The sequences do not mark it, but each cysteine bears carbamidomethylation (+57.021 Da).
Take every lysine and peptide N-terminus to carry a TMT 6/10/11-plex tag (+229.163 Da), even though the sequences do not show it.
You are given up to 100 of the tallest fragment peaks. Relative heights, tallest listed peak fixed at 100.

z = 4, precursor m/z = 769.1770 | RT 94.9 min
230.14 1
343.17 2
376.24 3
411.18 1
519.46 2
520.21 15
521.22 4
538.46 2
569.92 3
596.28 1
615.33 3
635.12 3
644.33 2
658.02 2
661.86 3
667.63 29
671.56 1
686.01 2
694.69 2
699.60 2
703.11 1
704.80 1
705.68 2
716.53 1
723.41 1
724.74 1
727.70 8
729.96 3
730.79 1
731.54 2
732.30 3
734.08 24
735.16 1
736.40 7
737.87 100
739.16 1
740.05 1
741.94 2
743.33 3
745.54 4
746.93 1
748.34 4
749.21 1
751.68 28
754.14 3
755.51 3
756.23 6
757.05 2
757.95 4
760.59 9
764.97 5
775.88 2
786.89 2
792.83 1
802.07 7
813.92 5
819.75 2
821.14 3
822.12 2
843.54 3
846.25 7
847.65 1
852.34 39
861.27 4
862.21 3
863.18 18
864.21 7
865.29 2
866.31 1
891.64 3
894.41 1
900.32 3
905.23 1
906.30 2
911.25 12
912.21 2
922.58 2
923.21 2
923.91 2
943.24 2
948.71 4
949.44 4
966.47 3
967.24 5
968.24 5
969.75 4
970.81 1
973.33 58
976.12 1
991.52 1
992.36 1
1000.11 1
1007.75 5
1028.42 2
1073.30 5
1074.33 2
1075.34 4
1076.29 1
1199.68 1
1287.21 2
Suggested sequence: IGFSVQPDRLELGKPDNNDGSK
Conf.: almost certain, 99%
Modified residues: only the fixed ones; Explained intensity: 45%; Bonds covered: 8 of 21; Source protein: E3 ubiquitin-protein ligase UBR5 (Ubr5, Q80TP3); Residues: 70-91; Measured neutral mass: 3072.679 Da
Fragment ions:
y1	376.24
y3	520.21
y3 isotope	521.22
y4	635.12
y14³⁺	667.63
b11-NH3²⁺ or b11-H2O²⁺	727.70
b16³⁺	737.87
b19³⁺	852.34
b6	861.27
b6 isotope	862.21
y6	863.18
y6 isotope	864.21
y21³⁺	911.25
b8	1073.30
b8 isotope	1074.33
y8	1075.34
y8 isotope	1076.29

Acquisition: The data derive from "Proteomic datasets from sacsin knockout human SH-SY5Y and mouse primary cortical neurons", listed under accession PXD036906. This sample is of Mus musculus origin. Digested with trypsin. Precursor fragmentation: CID. Fragment masses are of low resolution, good to about 0.5 m/z.